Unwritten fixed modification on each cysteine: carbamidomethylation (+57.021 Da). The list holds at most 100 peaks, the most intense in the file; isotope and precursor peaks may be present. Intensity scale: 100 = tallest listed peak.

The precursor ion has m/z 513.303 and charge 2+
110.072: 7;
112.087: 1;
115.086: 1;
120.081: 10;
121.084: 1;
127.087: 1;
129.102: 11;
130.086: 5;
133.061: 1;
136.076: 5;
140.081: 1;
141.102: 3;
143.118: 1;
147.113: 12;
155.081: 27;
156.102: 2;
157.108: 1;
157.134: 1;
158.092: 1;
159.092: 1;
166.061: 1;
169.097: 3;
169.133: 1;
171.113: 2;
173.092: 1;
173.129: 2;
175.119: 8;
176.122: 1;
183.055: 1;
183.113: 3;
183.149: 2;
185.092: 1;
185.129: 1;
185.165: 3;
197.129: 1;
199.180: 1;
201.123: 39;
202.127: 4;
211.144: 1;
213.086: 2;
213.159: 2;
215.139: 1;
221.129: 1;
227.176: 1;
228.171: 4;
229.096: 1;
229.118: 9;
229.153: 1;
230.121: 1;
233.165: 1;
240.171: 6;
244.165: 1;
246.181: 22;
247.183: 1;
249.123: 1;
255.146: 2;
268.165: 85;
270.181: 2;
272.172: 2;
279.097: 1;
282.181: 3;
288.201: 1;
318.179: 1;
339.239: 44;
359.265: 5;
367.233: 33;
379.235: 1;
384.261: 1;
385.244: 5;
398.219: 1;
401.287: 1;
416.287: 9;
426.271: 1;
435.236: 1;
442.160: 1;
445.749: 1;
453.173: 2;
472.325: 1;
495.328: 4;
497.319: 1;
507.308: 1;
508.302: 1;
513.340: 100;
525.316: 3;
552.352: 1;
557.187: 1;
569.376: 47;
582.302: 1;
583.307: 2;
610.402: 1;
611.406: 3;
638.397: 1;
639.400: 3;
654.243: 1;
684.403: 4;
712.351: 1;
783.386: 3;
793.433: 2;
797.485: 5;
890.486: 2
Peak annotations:
112.087  Imm-R-NH3
157.108  y1-H2O
158.092  y1-NH3
175.119  y1
176.122  y1 iso1
201.123  a2
202.127  a2 iso1
229.118  b2
230.121  b2 iso1
282.181  internal PAI
288.201  y2
384.261  y3-NH3
401.287  y3
472.325  y4
552.352  y5-NH3
569.376  y5
684.403  y6
797.485  y7
Match: DIIDPAILR
Certainty: uncertain, 55%
Other possibilities: DILDPALLR - uncertain, 40%
The sequence fits with Ile and with Leu.
Neutral mass: 1024.591 Da

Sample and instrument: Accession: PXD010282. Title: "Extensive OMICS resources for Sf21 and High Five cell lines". Species in the dataset: Spodoptera frugiperda and Trichoplusia ni. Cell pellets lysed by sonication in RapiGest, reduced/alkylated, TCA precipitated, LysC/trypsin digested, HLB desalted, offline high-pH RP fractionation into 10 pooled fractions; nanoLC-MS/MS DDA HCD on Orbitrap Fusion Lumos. Sample details: strain: Sf21; material: cells; extract: tryptic peptides, high pH reversed-phase prefractionated; method: MaxQuant Andromeda peak list, HCD FTMS. The enzyme used for digestion was trypsin. These are deconvoluted peaks, so an ion of higher charge, the precursor included, can appear at its 1+ m/z.